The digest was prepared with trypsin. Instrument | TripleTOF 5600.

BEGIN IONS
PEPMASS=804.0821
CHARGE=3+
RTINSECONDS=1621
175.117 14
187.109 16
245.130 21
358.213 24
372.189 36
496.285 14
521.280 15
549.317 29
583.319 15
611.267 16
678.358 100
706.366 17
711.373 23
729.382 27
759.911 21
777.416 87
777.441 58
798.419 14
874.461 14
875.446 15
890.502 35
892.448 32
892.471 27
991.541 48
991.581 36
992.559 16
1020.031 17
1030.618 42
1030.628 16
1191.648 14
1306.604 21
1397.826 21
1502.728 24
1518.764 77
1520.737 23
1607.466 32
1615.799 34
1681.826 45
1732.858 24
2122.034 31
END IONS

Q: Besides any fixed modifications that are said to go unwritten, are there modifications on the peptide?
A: Yes. On the peptide: deamidation on N11.

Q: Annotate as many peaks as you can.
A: 175.117 (y1 +R), 549.317 (y4 +NFL), 678.358 (y5 +E), 777.416 (y6 +V), 890.502 (y7 +L), 991.541 (y8 +T), 496.285 (y8(2+)), 1191.648 (y10 +SL), 711.373 (y12(2+) +DN[+0.9840]), 1518.764 (y13 +P), 759.911 (y13(2+)), 1681.826 (y14 +Y), 1020.031 (y17(2+) +PFL), 187.109 (b2 +SV), 372.189 (b4 +GQ), 729.382 (b7 +PFL), 892.448 (b8 +Y), 1306.604 (b12), 1520.737 (b14 +LT), 1732.858 (b16 +LV), 874.461 (b8-H2O), 875.446 (b8-NH3), 1502.728 (b14-H2O), 1615.799 (b15-H2O), 798.419 (precursor-NH3(3+)), 245.130 (internal PF), 358.213 (internal PFL), 521.280 (internal PFLY), 992.559 (y8 iso1)

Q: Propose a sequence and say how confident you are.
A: SVGQPFLYPDN[+0.9840]SLTLVENFLR
Match confidence: probable, 90%

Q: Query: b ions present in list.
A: b2, b4, b7, b8, b12, b14 and b16.

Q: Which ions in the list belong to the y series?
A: y1, y4, y5, y6, y7, y8, y10, y12, y13, y14 and y17.

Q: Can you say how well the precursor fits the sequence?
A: From the calculated m/z, 804.0812, an error of +1.2 ppm follows.

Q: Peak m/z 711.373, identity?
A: The signal at m/z 711.373 is annotated y12(2+): the last 12 residues (DNSLTLVENFLR), charge 2+.